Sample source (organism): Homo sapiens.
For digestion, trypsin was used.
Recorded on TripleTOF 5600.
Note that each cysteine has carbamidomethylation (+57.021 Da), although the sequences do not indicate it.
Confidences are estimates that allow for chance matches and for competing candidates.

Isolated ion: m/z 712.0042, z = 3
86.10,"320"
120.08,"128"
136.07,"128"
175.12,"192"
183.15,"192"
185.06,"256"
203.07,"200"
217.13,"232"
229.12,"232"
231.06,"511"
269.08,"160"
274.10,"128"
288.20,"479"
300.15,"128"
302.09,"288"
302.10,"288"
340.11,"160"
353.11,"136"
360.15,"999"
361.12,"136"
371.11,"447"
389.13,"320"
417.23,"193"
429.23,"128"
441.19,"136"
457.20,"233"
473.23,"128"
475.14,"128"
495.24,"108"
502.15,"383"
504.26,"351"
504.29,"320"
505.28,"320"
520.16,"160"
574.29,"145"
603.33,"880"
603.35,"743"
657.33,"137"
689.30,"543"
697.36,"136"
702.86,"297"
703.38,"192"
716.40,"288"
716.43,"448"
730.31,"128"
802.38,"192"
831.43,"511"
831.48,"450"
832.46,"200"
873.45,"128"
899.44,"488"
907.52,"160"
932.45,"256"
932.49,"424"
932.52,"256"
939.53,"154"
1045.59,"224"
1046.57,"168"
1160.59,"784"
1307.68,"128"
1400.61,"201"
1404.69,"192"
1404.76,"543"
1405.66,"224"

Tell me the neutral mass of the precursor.
2132.991 Da. Working: subtract the proton mass 1.00728 from the m/z, then multiply by 3.

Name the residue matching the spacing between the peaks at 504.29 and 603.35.
Gap of 99.06 observed, consistent with residue mass 99.07 for valine (V).

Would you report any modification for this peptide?
No modifications to list.

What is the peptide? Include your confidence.
DDASMPLPFDLTDIVSELR (confidence 0.99)

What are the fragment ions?
175.12: y1; 288.20: y2; 504.29: y4; 603.35: y5; 716.43: y6; 932.49: y8; 1045.59: y9; 1307.68: y11; 1404.76: y12; 702.86: y12++; 873.45: y15++; 302.10: b3; 389.13: b4; 520.16: b5; 730.31: b7; 502.15: b5-H2O; 1400.61: b13-H2O; 203.07: a2; 274.10: a3; 360.15: PFD internal; 429.23: TDIV internal; 574.29: PFDLT internal; 86.10: imm(L/I); 120.08: imm(F)